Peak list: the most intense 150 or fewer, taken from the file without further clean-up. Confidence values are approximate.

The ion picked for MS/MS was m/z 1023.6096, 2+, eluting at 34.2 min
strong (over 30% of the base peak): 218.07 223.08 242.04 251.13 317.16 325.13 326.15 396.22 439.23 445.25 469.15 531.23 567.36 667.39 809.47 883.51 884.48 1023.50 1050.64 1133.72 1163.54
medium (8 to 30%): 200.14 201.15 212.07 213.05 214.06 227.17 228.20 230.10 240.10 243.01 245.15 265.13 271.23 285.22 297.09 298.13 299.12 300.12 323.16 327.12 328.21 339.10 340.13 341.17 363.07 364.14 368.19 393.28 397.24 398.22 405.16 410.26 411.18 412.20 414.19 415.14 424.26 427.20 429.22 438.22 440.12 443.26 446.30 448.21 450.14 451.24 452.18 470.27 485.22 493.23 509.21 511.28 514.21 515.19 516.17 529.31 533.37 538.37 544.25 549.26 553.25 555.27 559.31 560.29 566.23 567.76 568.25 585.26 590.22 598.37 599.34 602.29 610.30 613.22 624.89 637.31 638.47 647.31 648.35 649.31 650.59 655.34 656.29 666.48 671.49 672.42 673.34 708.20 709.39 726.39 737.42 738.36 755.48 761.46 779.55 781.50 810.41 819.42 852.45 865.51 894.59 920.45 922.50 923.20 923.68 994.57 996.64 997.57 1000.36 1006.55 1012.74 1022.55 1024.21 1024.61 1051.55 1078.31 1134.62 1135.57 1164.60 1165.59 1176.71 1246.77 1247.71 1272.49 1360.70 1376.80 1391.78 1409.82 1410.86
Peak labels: 883.51 [y8]; 567.36 [y10(2+)]; 884.48 [y8+i]; 218.07 [y2]; 242.04 [b3]; 317.16 [y3]; 1050.64 [b10]; 445.25 [y4]; 1163.54 [b11]; 1133.72 [y10]; 1164.60 [b11+i]; 1134.62 [y10+i]; 1409.82 [y12]; 214.06 [a3]; 410.26 [a5]; 339.10 [b4]; 299.12 [y3-H2O]; 637.31 [b7]; 549.26 [b6-NH3]; 1246.77 [y11]; 1410.86 [y12+i]; 438.22 [b5]; 427.20 [y4-H2O]; 1391.78 [y12-H2O]; 566.23 [b6]; 671.49 [y6]; 200.14 [y2-H2O]; 996.64 [y9]; 1051.55 [b10+i]; 446.30 [y4+i]; 865.51 [y8-H2O or b16(2+)]
ID: GLAPVQAYLHIPDIIKVAK
How sure: 99%
Other candidates: none close
Formula: C97H160N24O24 | Monoisotopic mass: 2045.2037 Da | Intensity explained: 26% | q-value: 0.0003 | Protein: Pyruvate carboxylase, mitochondrial (PC, P11498) | Protein positions: 89-107

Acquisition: Sample origin: Homo sapiens. Experimental condition: strain: HEK293A; material: cells; genotype: co-transfected NTD-RRP1B and CTD-PP1g split TurboID; treatment: biotin labeling; time: 4 h biotin labeling; extract: streptavidin affinity purification, on-bead digestion. Proteins were cut into peptides with trypsin. Peptides were fragmented with HCD and the spectra were recorded on LTQ Orbitrap. Fragment masses are of low resolution, good to about 0.5 m/z.